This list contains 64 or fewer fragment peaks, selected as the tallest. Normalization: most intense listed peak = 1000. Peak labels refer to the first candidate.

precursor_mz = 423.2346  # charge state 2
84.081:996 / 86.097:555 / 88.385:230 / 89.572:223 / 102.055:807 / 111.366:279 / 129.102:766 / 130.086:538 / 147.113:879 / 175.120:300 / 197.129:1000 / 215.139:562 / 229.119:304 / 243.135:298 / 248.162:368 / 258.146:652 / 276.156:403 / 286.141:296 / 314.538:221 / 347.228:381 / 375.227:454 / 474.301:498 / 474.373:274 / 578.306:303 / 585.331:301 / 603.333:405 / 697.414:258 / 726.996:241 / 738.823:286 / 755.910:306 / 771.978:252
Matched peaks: 147.11 y1, 276.16 y2, 375.23 y3, 474.30 y4, 603.33 y5, 243.14 b2, 129.10 y1-H2O, 130.09 y1-NH3, 258.15 y2-H2O, 585.33 y5-H2O, 102.06 a1, 215.14 a2, 229.12 int EV, 84.08 imm(K-NH3), 86.10 imm(L/I)
Hits:
- ELEVVEK - confident, 99%
Modifications: none
Precursor mass error: +0.5 ppm
Share of listed intensity explained: 62%
Cleavages seen: 5 of 6
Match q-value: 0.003
Source protein: Microtubule cross-linking factor 2 (MTCL2, O94964)
Residues: 316-322
Species: Homo sapiens
Observed mass: 844.455 Da
Residues the ladder does not order: E1-L2

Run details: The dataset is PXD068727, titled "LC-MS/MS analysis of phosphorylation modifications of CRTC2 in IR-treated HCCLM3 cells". The sample derives from Homo sapiens. Sample details: strain: HCCLM3; material: cells; treatment: ionizing irradiation; extract: CRTC2 pull-down, tryptic digest. Digest: trypsin. Mass spectrometer Orbitrap Eclipse, fragmentation HCD.